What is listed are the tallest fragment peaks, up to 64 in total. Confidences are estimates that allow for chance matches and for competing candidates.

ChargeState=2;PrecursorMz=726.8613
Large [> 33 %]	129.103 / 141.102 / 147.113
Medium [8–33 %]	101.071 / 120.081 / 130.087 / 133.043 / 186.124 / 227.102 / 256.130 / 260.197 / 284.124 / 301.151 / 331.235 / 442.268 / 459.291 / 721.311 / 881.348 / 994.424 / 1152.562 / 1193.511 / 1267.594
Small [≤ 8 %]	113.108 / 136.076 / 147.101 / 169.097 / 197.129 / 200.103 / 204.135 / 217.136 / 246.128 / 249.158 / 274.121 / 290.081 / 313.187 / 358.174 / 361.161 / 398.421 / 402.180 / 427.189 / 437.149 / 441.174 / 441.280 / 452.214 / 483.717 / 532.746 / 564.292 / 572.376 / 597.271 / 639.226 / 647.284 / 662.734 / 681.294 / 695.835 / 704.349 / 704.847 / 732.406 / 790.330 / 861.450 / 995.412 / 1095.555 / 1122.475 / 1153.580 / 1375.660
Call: K(+57.02)DGSFEC(+57.02)IQAIK [65%]; (+57.02)-KDGSFEC(+57.02)IQAIK [20%]
Fragment assignments, assuming the first: 147.113 y1; 260.197 y2; 331.235 y3; 459.291 y4; 572.376 y5; 732.406 y6; 861.450 y7; 1095.555 y9; 1152.562 y10; 1267.594 y11; 301.151 b2; 358.174 b3; 721.311 b6; 361.161 b6^2; 881.348 b7; 441.174 b7^2; 994.424 b8; 1122.475 b9; 1193.511 b10; 597.271 b10^2; 129.103 y1-H2O; 130.087 y1-NH3; 441.280 y4-H2O; 442.268 y4-NH3; 284.124 b2-NH3; 427.189 b4-H2O; 200.103 internal QA; 246.128 internal C(+57.02)I-CO; 274.121 internal C(+57.02)I; 290.081 internal EC(+57.02); 313.187 internal IQA; 402.180 internal C(+57.02)IQ; 437.149 internal FEC(+57.02); 101.071 imm(Q); 120.081 imm(F); 133.043 imm(C(cam))

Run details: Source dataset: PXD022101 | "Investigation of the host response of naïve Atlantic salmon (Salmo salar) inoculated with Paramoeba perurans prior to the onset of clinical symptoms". The sample was sourced from Salmo salar. Experimental condition: material: blood serum. The proteins underwent trypsin digestion. Measured on Q Exactive (HCD).